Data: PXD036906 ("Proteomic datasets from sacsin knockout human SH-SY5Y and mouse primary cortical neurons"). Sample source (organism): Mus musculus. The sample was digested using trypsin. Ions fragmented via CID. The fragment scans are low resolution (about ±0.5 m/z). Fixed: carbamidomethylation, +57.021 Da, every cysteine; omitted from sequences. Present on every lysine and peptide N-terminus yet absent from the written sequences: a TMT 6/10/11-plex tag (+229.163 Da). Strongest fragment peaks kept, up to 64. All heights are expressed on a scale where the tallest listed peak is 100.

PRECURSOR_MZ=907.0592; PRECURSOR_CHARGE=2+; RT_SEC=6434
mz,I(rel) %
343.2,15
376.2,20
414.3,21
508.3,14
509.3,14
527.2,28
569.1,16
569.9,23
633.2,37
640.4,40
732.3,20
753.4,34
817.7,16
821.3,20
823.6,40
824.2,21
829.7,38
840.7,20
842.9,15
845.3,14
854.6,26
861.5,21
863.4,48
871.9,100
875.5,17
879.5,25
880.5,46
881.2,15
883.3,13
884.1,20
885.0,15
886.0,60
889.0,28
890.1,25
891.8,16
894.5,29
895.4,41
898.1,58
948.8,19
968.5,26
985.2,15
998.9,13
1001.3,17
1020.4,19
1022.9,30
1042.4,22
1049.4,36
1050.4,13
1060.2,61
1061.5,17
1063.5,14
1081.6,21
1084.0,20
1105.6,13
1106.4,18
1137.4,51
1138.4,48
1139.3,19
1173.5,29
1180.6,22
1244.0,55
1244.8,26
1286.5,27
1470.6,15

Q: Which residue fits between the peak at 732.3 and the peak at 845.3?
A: Gap 113.0: leucine or isoleucine (L/I), residue mass 113.1.

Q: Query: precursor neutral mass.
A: 1812.104 Da, the result of (m/z minus 1.00728) times 2.

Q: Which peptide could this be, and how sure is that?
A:
#1 LALLLSQLVGSQSVR | 99%

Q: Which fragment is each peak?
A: 343.2 b1, 414.3 b2, 509.3 b3-18, 527.2 b3, 633.2 y6, 640.4 b4, 732.3 y7, 753.4 b5, 845.3 y8, 898.1 precursor-18^2, 968.5 b7, 1042.4 y10-18, 1081.6 b8, 1173.5 y11, 1180.6 b9

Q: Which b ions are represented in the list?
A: b1, b2, b3, b4, b5, b7, b8 and b9.

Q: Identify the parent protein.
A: Nuclear pore complex protein Nup98-Nup96 (Nup98, Q6PFD9), residues 1357 to 1371.

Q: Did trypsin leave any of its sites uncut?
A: Missed cleavages: none.

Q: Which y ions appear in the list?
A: y6, y7, y8 and y11.